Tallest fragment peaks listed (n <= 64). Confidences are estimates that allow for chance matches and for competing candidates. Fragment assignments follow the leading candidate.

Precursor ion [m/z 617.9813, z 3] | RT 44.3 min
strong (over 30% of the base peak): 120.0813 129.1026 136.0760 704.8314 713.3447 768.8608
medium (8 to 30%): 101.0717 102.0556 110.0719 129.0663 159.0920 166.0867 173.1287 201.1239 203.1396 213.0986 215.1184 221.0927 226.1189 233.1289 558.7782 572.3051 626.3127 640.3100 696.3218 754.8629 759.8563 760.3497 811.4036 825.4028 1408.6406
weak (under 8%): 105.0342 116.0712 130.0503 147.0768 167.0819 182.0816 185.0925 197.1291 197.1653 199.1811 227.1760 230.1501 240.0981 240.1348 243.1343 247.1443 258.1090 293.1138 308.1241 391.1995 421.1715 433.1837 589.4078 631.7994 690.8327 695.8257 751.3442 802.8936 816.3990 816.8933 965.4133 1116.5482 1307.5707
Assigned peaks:
203.14,y(2)
230.15,b(2)
572.31,b(5)
1116.55,b(9)
558.78,b(9)^2+
640.31,b(10)^2+
704.83,b(11)^2+
768.86,b(12)^2+
825.40,b(13)^2+
802.89,y(13)-H2O^2+
631.80,b(10)-NH3^2+
695.83,b(11)-H2O^2+
696.32,b(11)-NH3^2+
759.86,b(12)-H2O^2+
760.35,b(12)-NH3^2+
816.40,b(13)-H2O^2+
816.89,b(13)-NH3^2+
199.18,LI-CO internal
227.18,LI internal
240.10,QE-H2O internal
258.11,QE internal
293.11,EY internal
421.17,QEY internal
101.07,immonium Q
102.06,immonium E
136.08,immonium Y
Leading candidate: KTLNDMRQEYEQLIA (prob. 99%)
Chemical formula: C79H130N22O27S | Theoretical neutral mass: 1850.9196 Da | Mass error: +1.3 ppm | Share of listed intensity explained: 51% | Cleavages seen: 7 of 14 | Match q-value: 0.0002

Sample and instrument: Species of origin: Macrostomum lignano. Sample conditions: strain: DV1; material: tail tissue; extract: deglycosylated. The peptides result from digestion with Lys-N. Recorded with HCD fragmentation (instrument: Q Exactive).